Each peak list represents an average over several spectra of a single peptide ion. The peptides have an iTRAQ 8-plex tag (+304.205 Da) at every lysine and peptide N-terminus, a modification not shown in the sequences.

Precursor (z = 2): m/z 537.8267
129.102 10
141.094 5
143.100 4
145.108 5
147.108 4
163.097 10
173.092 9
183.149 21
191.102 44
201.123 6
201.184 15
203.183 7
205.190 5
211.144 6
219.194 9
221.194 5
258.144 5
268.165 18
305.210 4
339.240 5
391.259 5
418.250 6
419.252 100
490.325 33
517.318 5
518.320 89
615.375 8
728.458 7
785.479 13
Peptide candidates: {"NVPIGVTA": "confident, 99%"}
PTMs: only the fixed ones | Explained intensity: 79% | Protein match: Sedoheptulose-1,7-bisphosphatase, chloroplastic (At3g55800, P46283) | Position in protein: 386-393 | Species: Arabidopsis thaliana
Assignments:
129.102 10 ?
141.094 5 ?
143.100 4 ?
145.108 5 ?
147.108 4 ?
163.097 10 ?
173.092 9 y2-18
183.149 21 PI-28 internal
191.102 44 y2
201.123 6 VT internal
201.184 15 ?
203.183 7 ?
205.190 5 ?
211.144 6 PI internal
219.194 9 ?
221.194 5 ?
258.144 5 GVT internal
268.165 18 PIG internal
305.210 4 whole tag
339.240 5 ?
391.259 5 a1
418.250 6 ?
419.252 100 b1
490.325 33 a2
517.318 5 ?
518.320 89 b2
615.375 8 b3
728.458 7 b4
785.479 13 b5

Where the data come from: The sample material stems from Arabidopsis thaliana. The fragments were produced by HCD.